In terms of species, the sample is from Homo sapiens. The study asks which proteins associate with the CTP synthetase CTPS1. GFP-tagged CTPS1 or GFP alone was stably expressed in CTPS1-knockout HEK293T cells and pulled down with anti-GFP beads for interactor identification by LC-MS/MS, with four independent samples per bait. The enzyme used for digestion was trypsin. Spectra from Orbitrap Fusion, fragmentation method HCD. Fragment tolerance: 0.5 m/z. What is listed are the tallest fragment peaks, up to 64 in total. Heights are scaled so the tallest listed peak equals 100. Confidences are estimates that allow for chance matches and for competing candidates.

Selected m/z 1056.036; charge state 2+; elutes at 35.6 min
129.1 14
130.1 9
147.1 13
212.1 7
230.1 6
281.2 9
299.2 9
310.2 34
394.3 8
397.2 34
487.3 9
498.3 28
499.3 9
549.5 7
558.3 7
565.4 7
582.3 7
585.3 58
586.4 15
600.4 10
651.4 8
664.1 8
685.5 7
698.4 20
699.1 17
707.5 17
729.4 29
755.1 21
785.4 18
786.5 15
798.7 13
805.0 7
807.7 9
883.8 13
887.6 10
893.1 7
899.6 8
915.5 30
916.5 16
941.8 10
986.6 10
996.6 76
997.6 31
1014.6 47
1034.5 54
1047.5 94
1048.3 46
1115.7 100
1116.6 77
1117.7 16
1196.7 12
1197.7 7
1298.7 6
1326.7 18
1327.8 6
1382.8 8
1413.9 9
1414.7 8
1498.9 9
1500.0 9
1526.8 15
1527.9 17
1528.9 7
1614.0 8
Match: TQTRLEGEVTPNSLSTSYK
Match probability: 0.99
Chemical formula: C89H147N25O34; Theoretical neutral mass: 2110.0542 Da; Intensity explained: 75%; Backbone bonds with an ion: 16 of 18; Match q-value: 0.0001
Identified fragments: y1-18 (129.1) | y1 (147.1) | b2-18 (212.1) | b2 (230.1) | y2 (310.2) | y3 (397.2) | b4 (487.3) | y4 (498.3) | y4+i (499.3) | b10^2 (558.3) | b5-18 (582.3) | y5 (585.3) | y5+i (586.4) | b5 (600.4) | y6 (698.4) | b13^2 (707.5) | b6 (729.4) | y7 (785.4) | b7 (786.5) | b15^2 (807.7) | a8 (887.6) | y8 (899.6) | b8 (915.5) | b8+i (916.5) | y17^2 (941.8) | y9 (996.6) | y9+i (997.6) | b9 (1014.6) | parent-18^2 (1047.5) | b10 (1115.7) | b10+i (1116.6) | y11 (1196.7) | y11+i (1197.7) | a12 (1298.7) | b12 (1326.7) | b12+i (1327.8) | y13 (1382.8) | b14 (1526.8) | b14+i (1527.9) | b15 (1614.0)